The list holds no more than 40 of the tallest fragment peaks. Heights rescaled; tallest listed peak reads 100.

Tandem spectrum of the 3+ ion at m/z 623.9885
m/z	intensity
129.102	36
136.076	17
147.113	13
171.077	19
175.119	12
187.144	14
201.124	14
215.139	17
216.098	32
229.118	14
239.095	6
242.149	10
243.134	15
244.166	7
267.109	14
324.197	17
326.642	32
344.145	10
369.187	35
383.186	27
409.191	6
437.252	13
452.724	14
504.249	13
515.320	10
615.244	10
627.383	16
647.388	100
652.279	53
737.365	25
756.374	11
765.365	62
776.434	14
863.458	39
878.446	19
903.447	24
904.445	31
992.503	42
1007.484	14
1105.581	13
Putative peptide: RHDENILESEPIVYR
Reliability: 0.99
Modified residues: none
Monoisotopic mass: 1868.9381 Da
Explained intensity: 62%
Bond coverage: 9 of 14
Stretches of unproven order: R1-D3, E4-N5, P11-I12, V13-Y14
Peak labels:
  175.119 y1
  437.252 y3
  647.388 y5
  324.197 y5^2+
  776.434 y6
  863.458 y7
  992.503 y8
  1105.581 y9
  409.191 b3
  652.279 b5
  326.642 b5^2+
  765.365 b6
  383.186 b6^2+
  878.446 b7
  1007.484 b8
  504.249 b8^2+
  737.365 a6
  215.139 internal-LE-CO
  243.134 internal-LE
  136.076 immonium Y

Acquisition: The sample was sourced from Homo sapiens. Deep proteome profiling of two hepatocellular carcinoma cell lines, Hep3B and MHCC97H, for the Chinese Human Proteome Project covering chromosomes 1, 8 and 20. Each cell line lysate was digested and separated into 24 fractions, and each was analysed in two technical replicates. Sample conditions: run type: fraction series; strain: Hep3B; material: cells; health: hepatocellular carcinoma; method: Q Exactive, data-dependent LC-MS/MS; fraction: fraction 22. The spectra were recorded with HCD fragmentation.